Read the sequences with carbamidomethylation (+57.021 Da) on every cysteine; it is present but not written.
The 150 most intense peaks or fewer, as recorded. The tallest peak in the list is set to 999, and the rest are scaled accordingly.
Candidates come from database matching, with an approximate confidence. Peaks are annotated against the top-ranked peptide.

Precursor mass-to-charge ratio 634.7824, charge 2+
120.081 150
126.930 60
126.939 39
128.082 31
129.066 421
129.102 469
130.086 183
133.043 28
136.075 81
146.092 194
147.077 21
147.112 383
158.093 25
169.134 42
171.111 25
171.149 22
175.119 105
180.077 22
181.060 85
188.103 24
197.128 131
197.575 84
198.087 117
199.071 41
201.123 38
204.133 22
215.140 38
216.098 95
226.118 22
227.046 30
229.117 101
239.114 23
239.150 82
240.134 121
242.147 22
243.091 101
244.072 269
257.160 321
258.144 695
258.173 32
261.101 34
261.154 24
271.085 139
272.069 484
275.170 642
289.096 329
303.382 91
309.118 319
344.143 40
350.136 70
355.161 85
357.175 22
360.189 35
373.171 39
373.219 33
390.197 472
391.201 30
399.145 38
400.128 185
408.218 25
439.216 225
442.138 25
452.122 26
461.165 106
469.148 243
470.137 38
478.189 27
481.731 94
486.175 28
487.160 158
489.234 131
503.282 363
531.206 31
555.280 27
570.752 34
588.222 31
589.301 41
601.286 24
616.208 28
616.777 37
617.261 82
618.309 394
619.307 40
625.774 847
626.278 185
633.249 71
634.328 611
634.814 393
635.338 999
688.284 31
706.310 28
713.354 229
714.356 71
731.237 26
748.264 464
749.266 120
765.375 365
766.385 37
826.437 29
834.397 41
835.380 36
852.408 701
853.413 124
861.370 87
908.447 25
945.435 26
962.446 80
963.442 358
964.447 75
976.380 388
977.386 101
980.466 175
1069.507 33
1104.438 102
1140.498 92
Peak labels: 120.081 immonium F; 129.102 y1-H2O; 130.086 y1-NH3; 133.043 immonium C(cam); 147.112 y1; 188.103 int QS-CO; 198.087 int QS-H2O; 201.123 int DI-CO; 216.098 int QS; 229.117 int DI; 257.160 y2-H2O; 258.144 y2-NH3; 261.101 a2; 271.085 b2-H2O; 272.069 b2-NH3; 275.170 y2; 289.096 b2; 344.143 int DID; 350.136 int SFD; 357.175 int IDQ; 373.171 y3-NH3; 390.197 y3; 391.201 y3 M+1; 399.145 b3-H2O; 400.128 b3-NH3; 478.189 int QSFD; 481.731 y8-H2O(2+); 486.175 b4-H2O; 487.160 b4-NH3; 503.282 y4; 570.752 y9(2+); 601.286 y5-NH3; 618.309 y5; 619.307 y5 M+1; 625.774 prec-H2O(2+); 626.278 prec-H2O(2+) M+1; 748.264 b6-H2O; 749.266 b6-H2O M+1; 765.375 y6; 766.385 y6 M+1; 834.397 y7-H2O; 835.380 y7-NH3; 852.408 y7; 853.413 y7 M+1; 963.442 y8-NH3; 964.447 y8-NH3 M+1; 976.380 b8-H2O; 977.386 b8-H2O M+1; 980.466 y8; 1104.438 b9-H2O; 1140.498 y9
What it could be:
1. QCQSFDIDQK (99%)
Elemental formula: C52H81N15O20S | Error: -0.0 ppm | Intensity explained: 61% | Bonds covered: 9 of 9 | Neutral mass: 1267.550 Da | Specificity: one end was not made by the enzyme

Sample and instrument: For digestion, trypsin was used. Fragmentation | HCD.